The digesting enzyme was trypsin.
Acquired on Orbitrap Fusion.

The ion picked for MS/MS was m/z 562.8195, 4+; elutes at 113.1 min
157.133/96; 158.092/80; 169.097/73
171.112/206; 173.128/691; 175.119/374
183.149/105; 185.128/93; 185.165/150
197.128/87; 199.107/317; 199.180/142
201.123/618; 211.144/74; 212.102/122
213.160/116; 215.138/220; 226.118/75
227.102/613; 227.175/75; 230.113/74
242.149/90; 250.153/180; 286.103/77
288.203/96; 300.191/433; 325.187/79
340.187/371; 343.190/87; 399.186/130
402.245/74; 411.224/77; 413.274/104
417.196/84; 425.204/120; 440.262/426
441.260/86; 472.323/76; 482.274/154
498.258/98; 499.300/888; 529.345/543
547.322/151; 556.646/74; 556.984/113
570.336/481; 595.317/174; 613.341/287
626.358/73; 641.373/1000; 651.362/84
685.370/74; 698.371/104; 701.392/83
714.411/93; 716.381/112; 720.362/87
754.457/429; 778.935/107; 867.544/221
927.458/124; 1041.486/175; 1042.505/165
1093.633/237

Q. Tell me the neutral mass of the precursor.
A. With 1.00728 as the proton mass, (m/z − 1.00728) × 4 = 2247.249 Da.

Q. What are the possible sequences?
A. SLVITDSIQPTPEILAAPNIR, probability 99%

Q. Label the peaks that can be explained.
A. [(157.133, "int LA-CO"), (158.092, "y1-NH3"), (169.097, "int AP"), (171.112, "int PT-CO"), (173.128, "a2"), (175.119, "y1"), (185.128, "int LA"), (185.165, "int LV-CO"), (197.128, "int IT-H2O"), (199.107, "int PT"), (199.180, "int IL-CO"), (201.123, "b2"), (212.102, "int PN"), (213.160, "int LV"), (215.138, "int IT"), (226.118, "int QP"), (227.102, "int PE"), (227.175, "int IL"), (242.149, "int IQ"), (250.153, "y4++"), (288.203, "y2"), (300.191, "b3"), (325.187, "int PNI"), (340.187, "int PEI"), (402.245, "y3"), (413.274, "b4"), (417.196, "int ITDS"), (425.204, "int PTPE"), (482.274, "y4-NH3"), (499.300, "y4"), (547.322, "y10++"), (570.336, "y5"), (641.373, "y6"), (698.371, "b7-H2O"), (701.392, "y13-H2O++"), (716.381, "b7"), (754.457, "y7"), (867.544, "y8"), (1093.633, "y10")]

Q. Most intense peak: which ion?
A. That peak, m/z 641.373, is y6: the last 6 residues (AAPNIR), charge 1+.